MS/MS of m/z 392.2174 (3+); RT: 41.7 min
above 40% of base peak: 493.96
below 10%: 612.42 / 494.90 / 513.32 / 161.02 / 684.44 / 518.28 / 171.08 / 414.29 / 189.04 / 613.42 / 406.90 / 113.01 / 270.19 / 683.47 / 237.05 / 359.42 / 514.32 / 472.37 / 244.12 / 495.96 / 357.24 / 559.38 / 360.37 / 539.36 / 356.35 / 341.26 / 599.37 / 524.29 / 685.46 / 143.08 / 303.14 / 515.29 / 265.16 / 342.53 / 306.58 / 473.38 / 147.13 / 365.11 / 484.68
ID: GMC(+71.04)KPDLLVK
Chance of being right: 90%
Elemental formula: C51H91N13O14S2 | Calculated monoisotopic mass: 1173.6250 Da | Mass error: +4.6 ppm | Cleavages seen: 3 of 9 | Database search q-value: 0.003 | Source protein: GTD-binding domain-containing protein (At2g24140, A0A1P8AZT2) | Location: 214-223
What each peak is:
161.02 a(2)
171.08 b(2)-H2O
189.04 b(2)
406.90 y(7)²⁺
493.96 y(8)²⁺
684.44 y(6)
685.46 y(6) 13C

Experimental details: The sample derives from Arabidopsis thaliana. Sample conditions: strain: Col-0; material: whole seedlings; genotype: overexpression of GFP-ΔMRF7 (lacking DUF593); treatment: GFP-Trap pull-down; time: 2 weeks; medium: half-strength MS agar; extract: GFP-Trap co-immunoprecipitate, in-gel trypsin digest. Cleaved with trypsin. Fragment spectra were generated by CID and measured on LTQ Orbitrap Velos. Fragment m/z values are accurate only to about 0.5.